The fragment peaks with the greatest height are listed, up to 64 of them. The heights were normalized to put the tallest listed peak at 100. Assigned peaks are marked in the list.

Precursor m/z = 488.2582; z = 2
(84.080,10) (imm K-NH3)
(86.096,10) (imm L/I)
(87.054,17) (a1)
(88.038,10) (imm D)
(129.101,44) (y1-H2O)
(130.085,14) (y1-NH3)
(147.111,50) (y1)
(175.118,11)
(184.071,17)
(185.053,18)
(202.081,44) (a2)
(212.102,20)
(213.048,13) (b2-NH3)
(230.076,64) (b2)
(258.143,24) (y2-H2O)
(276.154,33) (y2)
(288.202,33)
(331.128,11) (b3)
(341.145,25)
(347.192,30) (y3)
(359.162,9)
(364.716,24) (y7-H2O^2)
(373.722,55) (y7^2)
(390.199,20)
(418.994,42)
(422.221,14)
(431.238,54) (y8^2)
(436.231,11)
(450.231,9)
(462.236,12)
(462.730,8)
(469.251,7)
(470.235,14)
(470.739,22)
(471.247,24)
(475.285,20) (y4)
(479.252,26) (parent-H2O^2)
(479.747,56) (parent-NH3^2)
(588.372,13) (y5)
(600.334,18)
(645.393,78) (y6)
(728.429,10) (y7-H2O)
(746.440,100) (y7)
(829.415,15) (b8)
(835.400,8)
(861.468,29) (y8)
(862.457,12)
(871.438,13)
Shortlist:
1) NDTGLKAEK, 99%
Modified residues: none; Molecular formula: C40H70N12O16; Error: -1.5 ppm; Share of listed intensity explained: 70%; Cleavages seen: 8 of 8; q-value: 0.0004; Observed mass: 974.502 Da; Residues whose order the peaks leave open: none

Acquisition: Experimental condition: organism: Saccharomyces cerevisiae. Digest: trypsin. Fragmentation used: HCD.